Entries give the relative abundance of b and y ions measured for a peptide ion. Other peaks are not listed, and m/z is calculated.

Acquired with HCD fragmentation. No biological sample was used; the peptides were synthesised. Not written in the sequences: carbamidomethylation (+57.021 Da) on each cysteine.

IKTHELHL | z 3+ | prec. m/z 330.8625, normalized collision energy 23
132.10 12 y_1
240.65 2 b_4^2
242.19 2 b_2
269.16 11 y_2
324.68 10 y_5^2
375.20 36 y_6^2
382.24 6 y_3
430.24 27 b_7^2
439.25 100 y_7^2
480.29 1 b_4
511.29 10 y_4
609.34 4 b_5
648.35 11 y_5
722.42 2 b_6
749.39 12 y_6

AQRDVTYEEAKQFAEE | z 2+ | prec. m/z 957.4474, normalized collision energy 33
148.06 3 y_1
200.10 8 b_2
277.10 11 y_2
356.20 12 b_3
471.23 21 b_4
482.23 6 b_8^2
495.21 7 y_4
546.75 13 b_9^2
570.30 23 b_5
582.27 4 b_10^2
623.27 9 y_5
646.32 5 b_11^2
671.35 25 b_6
710.35 93 b_12^2
751.36 16 y_6
783.88 40 b_13^2
819.40 19 b_14^2
822.40 8 y_7
834.41 32 b_7
883.92 13 b_15^2
951.44 3 y_8
963.45 56 b_8
1080.48 2 y_9
1092.50 95 b_9
1163.53 100 b_10
1291.63 72 b_11
1419.69 15 b_12

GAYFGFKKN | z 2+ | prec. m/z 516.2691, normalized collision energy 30
129.07 14 b_2
133.06 25 y_1
261.16 25 y_2
292.13 77 b_3
370.71 35 y_6^2
389.25 16 y_3
439.20 4 b_4
452.24 84 y_7^2
487.76 14 y_8^2
496.22 4 b_5
536.32 14 y_4
593.34 100 y_5
740.41 88 y_6
899.48 9 b_8
903.47 21 y_7

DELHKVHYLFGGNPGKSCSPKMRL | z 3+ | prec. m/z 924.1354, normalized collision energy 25
630.83 100 y_11^2
755.88 50 b_13^2
978.49 50 y_8
1025.01 100 y_18^2
1074.55 100 y_19^2
1138.59 50 y_20^2